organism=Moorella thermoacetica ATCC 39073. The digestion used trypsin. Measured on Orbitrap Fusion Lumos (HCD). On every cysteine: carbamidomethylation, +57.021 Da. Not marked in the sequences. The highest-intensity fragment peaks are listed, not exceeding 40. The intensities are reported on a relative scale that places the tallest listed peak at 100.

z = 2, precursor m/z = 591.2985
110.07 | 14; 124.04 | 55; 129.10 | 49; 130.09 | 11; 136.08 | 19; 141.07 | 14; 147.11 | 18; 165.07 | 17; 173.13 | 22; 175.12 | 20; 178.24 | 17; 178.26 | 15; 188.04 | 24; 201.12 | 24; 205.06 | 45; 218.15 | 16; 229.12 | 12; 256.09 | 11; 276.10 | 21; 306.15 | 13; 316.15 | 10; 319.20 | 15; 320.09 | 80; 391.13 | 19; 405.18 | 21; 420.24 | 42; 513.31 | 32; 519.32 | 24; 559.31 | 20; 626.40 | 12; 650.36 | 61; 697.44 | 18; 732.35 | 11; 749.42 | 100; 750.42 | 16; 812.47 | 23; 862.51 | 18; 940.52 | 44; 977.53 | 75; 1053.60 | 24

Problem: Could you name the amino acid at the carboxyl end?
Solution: K (lysine).

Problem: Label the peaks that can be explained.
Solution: [(147.11, "y1"), (218.15, "y2"), (319.20, "y3"), (420.24, "y4"), (519.32, "y5"), (650.36, "y6"), (749.42, "y7"), (862.51, "y8"), (977.53, "y9"), (205.06, "b2"), (320.09, "b3"), (129.10, "y1-H2O"), (130.09, "y1-NH3"), (201.12, "y2-NH3"), (141.07, "b2-CH4SO"), (256.09, "b3-CH4SO"), (229.12, "internal DI")]

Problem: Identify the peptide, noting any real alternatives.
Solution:
- GM[+15.9949]DIVMVTTAK, 99%

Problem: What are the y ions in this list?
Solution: y1, y2, y3, y4, y5, y6, y7, y8 and y9.

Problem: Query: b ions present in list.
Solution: b2 and b3.